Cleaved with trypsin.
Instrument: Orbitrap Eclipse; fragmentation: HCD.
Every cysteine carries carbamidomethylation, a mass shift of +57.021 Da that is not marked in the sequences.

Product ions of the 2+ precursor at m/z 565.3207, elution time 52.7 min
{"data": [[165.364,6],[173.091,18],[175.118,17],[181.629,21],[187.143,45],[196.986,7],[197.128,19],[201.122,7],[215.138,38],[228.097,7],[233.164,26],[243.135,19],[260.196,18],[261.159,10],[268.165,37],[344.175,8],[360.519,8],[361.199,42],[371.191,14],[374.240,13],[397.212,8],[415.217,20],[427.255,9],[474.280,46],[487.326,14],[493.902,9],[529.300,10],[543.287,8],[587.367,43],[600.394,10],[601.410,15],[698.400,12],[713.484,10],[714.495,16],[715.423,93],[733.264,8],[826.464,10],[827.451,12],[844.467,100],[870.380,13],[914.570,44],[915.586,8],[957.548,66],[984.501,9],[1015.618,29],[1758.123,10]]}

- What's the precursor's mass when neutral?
  The expression (m/z − 1.00728) × 2 evaluates to 1128.627 Da.

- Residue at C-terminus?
  Arginine, i.e. R.

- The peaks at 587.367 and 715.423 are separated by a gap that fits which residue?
  The residue mass of glutamine (Q) is 128.059, which matches the gap of 128.056.

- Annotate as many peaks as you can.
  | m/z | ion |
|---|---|
| 175.118 | y1 |
| 361.199 | y2 |
| 474.280 | y3 |
| 587.367 | y4 |
| 715.423 | y5 |
| 844.467 | y6 |
| 957.548 | y7 |
| 173.091 | b2 |
| 415.217 | b4 |
| 344.175 | y2-NH3 |
| 698.400 | y5-NH3 |
| 268.165 | b3-H2O |
| 397.212 | b4-H2O |
| 187.143 | internal TL-CO |
| 197.128 | internal TL-H2O |
| 215.138 | internal TL |
| 243.135 | internal LE |
| 371.191 | internal LEQ |

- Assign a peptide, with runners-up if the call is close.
  ATLEQILWR
Match confidence: very high, 99%